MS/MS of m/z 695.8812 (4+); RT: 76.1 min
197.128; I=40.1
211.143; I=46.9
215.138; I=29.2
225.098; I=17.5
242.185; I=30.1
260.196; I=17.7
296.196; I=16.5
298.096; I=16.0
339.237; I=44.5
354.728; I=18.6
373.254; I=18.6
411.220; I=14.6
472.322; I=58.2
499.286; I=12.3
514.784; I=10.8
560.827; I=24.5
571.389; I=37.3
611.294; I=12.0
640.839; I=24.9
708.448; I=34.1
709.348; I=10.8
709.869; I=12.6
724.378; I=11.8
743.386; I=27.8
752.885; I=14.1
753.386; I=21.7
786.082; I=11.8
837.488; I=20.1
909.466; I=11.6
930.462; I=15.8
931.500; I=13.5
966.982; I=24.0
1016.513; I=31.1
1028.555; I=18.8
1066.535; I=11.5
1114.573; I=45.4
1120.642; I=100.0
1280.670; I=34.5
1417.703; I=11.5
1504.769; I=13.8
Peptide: TIPLKPVVDEALSHC[+57.0215]PSVEHVVVVR, probability 99%
Modified residues: carbamidomethylation on C15
Theoretical neutral mass: 2779.5055 Da
Precursor mass error: -3.5 ppm
Explained intensity: 84%
Backbone bonds with an ion: 14 of 24
From protein: Acetate--CoA ligase (acsA, A0A0K2GF43)
Residues: 197-221
Organism: Nitrospira moscoviensis
Precursor neutral mass: 2779.496 Da
Fragment matches:
197.128; I=40.1 b2-18
211.143; I=46.9 internal IP
215.138; I=29.2 b2
225.098; I=17.5 internal SH
242.185; I=30.1 internal LK
260.196; I=17.7 unknown
296.196; I=16.5 internal PVV
298.096; I=16.0 internal HC[+57.0215]
339.237; I=44.5 internal PLK
354.728; I=18.6 y6^2
373.254; I=18.6 y3
411.220; I=14.6 internal PVVD
472.322; I=58.2 y4
499.286; I=12.3 unknown
514.784; I=10.8 unknown
560.827; I=24.5 y10^2
571.389; I=37.3 y5
611.294; I=12.0 unknown
640.839; I=24.9 y11^2
708.448; I=34.1 y6
709.348; I=10.8 unknown
709.869; I=12.6 unknown
724.378; I=11.8 unknown
743.386; I=27.8 y20^3
752.885; I=14.1 y13^2
753.386; I=21.7 y13^2 iso1
786.082; I=11.8 y21^3
837.488; I=20.1 y7
909.466; I=11.6 y16^2
930.462; I=15.8 unknown
931.500; I=13.5 unknown
966.982; I=24.0 y17^2
1016.513; I=31.1 y18^2
1028.555; I=18.8 unknown
1066.535; I=11.5 unknown
1114.573; I=45.4 y20^2
1120.642; I=100.0 y10
1280.670; I=34.5 y11
1417.703; I=11.5 unknown
1504.769; I=13.8 y13

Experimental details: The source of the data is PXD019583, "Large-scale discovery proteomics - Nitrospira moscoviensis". Source organism: Nitrospira moscoviensis. Conditions of this sample: run type: fraction series; strain: M-1; genome: NZ_CP011801.1; material: cells; medium: NOB mineral salts medium with nitrite; setting: membrane bioreactor, steady state; extract: soluble protein fraction, high pH reversed-phase fractionated; fraction: high pH fraction 6. Proteins were proteolysed with trypsin. Instrument = Q Exactive.